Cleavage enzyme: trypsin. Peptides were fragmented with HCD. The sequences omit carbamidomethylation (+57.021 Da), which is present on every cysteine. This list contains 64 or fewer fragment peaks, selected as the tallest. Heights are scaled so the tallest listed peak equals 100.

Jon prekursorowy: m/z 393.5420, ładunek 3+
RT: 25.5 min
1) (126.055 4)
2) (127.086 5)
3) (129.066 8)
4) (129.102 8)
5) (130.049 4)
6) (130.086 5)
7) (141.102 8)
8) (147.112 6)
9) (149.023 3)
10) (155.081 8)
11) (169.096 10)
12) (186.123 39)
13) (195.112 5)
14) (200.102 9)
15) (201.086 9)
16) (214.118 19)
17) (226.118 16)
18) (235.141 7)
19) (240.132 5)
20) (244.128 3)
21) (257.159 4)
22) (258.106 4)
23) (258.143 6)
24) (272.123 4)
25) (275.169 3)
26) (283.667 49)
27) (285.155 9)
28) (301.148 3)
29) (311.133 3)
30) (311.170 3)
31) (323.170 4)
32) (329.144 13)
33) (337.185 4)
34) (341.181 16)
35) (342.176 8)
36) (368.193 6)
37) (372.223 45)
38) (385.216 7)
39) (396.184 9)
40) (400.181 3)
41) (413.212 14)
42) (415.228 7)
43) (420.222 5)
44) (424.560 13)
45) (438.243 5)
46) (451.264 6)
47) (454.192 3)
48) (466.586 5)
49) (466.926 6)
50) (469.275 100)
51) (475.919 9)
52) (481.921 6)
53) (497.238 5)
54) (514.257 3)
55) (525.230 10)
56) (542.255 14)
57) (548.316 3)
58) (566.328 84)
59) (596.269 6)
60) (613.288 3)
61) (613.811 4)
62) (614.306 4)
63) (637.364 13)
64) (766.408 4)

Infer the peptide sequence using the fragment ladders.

Neutral mass 1177.604 Da (precursor m/z 393.5420, 3+).

Stepping through the y ions from the C-terminus, beginning from water plus a proton (19.018):
y1 147.112: +128.094 = K
y2 275.169: +128.057 = Q
y3 372.223: +97.054 = P
y4 469.275: +97.052 = P
y5 566.328: +97.053 = P
y6 637.364: +71.036 = A
y7 766.408: +129.044 = E
Taking the last y ion from MH+ leaves 412.20 = a gap (residues unknown)

b ions read from the N-terminal end; the starting point is a proton (1.007):
b2 214.118: +213.111 = tentatively G + R, or N + V, order unknown
b3 285.155: +71.037 = A
b4 342.176: +57.021 = G
b5 413.212: +71.036 = A
b6 542.255: +129.043 = E
b7 613.288: +71.033 = A

From these steps alone: <gap 213.111>AGAEAPPPQK.

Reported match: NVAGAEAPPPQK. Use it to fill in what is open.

- NV: calculated 213.111, observed 213.111
The peptide's calculated mass is 1177.609 Da.

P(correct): 99%
Peaks accounted for: {"129.066": "AG internal", "129.102": "y1-H2O", "130.086": "y1-NH3", "141.102": "AP-CO internal", "147.112": "y1", "169.096": "AP internal", "186.123": "a2", "195.112": "PP internal", "200.102": "AGA internal", "201.086": "AE internal", "214.118": "b2", "226.118": "PQ internal", "235.141": "y4²⁺", "257.159": "a3", "258.106": "GAE internal", "258.143": "y2-NH3", "272.123": "AEA internal", "275.169": "y2", "283.667": "y5²⁺", "285.155": "b3", "323.170": "PPQ internal", "329.144": "AGAE internal", "342.176": "b4", "372.223": "y3", "385.216": "a5", "396.184": "b5-NH3", "413.212": "b5", "420.222": "PPPQ internal", "451.264": "y4-H2O", "469.275": "y4", "514.257": "a6", "525.230": "b6-NH3", "542.255": "b6", "566.328": "y5", "596.269": "b7-NH3", "613.288": "b7", "637.364": "y6", "766.408": "y7"}